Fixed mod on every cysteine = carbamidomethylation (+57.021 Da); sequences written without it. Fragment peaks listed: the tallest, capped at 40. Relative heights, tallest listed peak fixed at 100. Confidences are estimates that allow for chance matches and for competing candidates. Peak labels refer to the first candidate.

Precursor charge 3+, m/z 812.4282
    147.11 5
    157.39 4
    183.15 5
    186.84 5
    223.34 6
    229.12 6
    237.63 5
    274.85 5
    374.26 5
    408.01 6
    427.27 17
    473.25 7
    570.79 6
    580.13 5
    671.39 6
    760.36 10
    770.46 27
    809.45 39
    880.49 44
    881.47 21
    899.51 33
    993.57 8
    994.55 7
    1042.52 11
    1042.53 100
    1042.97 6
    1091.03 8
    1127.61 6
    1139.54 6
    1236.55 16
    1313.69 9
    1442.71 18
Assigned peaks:
147.11,y1
809.45,y7
880.49,y8
993.57,y9
427.27,b4
671.39,b6
770.46,b7
899.51,b8
1127.61,b10
1313.69,b12
1442.71,b13
881.47,b8-H2O
994.55,b9-H2O
229.12,VE internal
Best hit: KGQLPFVELN(+0.98)GEEIADSSFIIK
How sure: good
Monoisotopic mass: 2434.2632 Da | Share of listed intensity explained: 53% | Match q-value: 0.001 | Order not fixed by the main ion series: K1-L4, P5-F6, L9-N10, G11-E12, D16-I21

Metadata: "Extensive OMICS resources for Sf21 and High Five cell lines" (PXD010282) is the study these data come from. Organisms in this study: Spodoptera frugiperda and Trichoplusia ni. Sample conditions: strain: High Five; material: cells; extract: tryptic peptides, high pH reversed-phase prefractionated; method: MaxQuant Andromeda peak list, HCD FTMS. The protease here was trypsin. Multiply charged fragments may be listed at their singly charged m/z, since the data were charge-deconvoluted.